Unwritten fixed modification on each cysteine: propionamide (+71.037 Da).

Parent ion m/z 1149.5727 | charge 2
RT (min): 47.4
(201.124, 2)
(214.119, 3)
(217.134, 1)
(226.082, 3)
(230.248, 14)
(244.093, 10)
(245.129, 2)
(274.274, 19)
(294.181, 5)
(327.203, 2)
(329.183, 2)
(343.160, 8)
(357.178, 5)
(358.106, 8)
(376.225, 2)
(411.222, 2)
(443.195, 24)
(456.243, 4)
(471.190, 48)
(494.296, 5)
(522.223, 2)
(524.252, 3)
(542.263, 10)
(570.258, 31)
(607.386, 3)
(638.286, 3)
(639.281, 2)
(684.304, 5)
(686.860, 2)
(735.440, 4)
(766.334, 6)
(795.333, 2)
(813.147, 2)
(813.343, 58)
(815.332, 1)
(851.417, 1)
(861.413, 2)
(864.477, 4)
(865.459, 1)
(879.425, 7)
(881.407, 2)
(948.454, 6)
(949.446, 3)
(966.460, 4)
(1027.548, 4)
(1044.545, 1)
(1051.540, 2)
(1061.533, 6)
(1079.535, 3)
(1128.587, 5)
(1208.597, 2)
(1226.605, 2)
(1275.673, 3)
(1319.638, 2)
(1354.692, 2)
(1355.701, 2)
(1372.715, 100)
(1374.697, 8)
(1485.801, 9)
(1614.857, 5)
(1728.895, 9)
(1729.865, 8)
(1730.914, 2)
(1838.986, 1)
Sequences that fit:
- (pyro)-QMDLVNEIPFTYEQLSIFK | very strong
Modifications: cyclisation to pyroglutamate on the N-terminus | Error: +0.8 ppm | Protein: Mesothelin (Msln, Q61468) | Protein's organism: Mus musculus | Stretches of unproven order: Q1-D3, S16-I17, F18-K19
Explained peaks:
* 1372.715 = y11
* 813.343 = b7
* 471.190 = b4
* 570.258 = b5
* 443.195 = a4
* 542.263 = a5
* 244.093 = internal NE
* 1485.801 = y12
* 1728.895 = y14
* 358.106 = b3
* 343.160 = internal VNE
* 684.304 = b6
* 357.178 = internal NEI
* 1128.587 = y9
* 1614.857 = y13
* 494.296 = y4
* 294.181 = y2
* 735.440 = y6
* 864.477 = y7
* 1027.548 = y8
* 456.243 = internal LVNE
* 638.286 = internal PFTYE
* 607.386 = y5
* 1275.673 = y10
* 226.082 = internal NE-H2O
* 214.119 = internal VN
* 1355.701 = y11-NH3
* 795.333 = b7-H2O
* 522.223 = internal TYEQ
* 245.129 = internal PF
* 327.203 = internal LVN
* 1354.692 = y11-H2O
* 686.860 = y11 2+
* 329.183 = internal QLS
* 201.124 = internal LS
* 217.134 = internal PF-CO

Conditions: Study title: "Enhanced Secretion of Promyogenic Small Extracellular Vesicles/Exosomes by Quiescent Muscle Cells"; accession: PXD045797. The sample originates from Mus musculus. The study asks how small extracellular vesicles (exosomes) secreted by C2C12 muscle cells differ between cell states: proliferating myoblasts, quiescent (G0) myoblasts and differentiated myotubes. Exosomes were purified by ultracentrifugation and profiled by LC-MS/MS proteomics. Exosome pellets from ultracentrifugation, lysed, 50 µg run on SDS-PAGE, lanes cut into 10 slices, reduced, alkylated, in-gel trypsin digest, C18 tip desalting; nanoLC on PepMap C18 25 cm column, 60 min gradient, Orbitrap Exploris 240. The protease here was trypsin. The peptide ions were fragmented by HCD; the mass spectrometer was Orbitrap Exploris 240.